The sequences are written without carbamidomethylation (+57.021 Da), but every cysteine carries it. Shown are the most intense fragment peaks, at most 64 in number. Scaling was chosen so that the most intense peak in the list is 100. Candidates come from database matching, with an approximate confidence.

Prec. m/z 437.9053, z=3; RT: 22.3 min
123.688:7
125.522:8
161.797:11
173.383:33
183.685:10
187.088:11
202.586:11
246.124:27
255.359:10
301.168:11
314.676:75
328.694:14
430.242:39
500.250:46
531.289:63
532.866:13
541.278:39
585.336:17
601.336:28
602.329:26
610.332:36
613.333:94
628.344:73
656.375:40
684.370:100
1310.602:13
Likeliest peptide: ERDVLAPTGTPR (90%)
PTMs: none
Formula: C55H94N18O19
Calculated monoisotopic mass: 1310.6943 Da
Share of listed intensity explained: 68%
Cleavages seen: 5 of 11
Taxon: Ferrimicrobium acidiphilum
Annotation: b(6)+ (684.370), b(5)+ (613.333), y(6)++ (314.676), y(6)+ (628.344), y(5)+ (531.289), b(4)+ (500.250), a(6)+ (656.375), y(4)+ (430.242), y(6)-H2O+ (610.332), a(5)+ (585.336)

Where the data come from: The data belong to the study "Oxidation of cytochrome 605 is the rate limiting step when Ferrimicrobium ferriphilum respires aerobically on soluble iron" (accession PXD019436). The sample was prepared from Ferrimicrobium acidiphilum DSM 19497. The sample: strain: DSM 19497; material: cells. Digestion was done with trypsin. The measurements used Orbitrap Fusion as the mass spectrometer and HCD for fragmentation.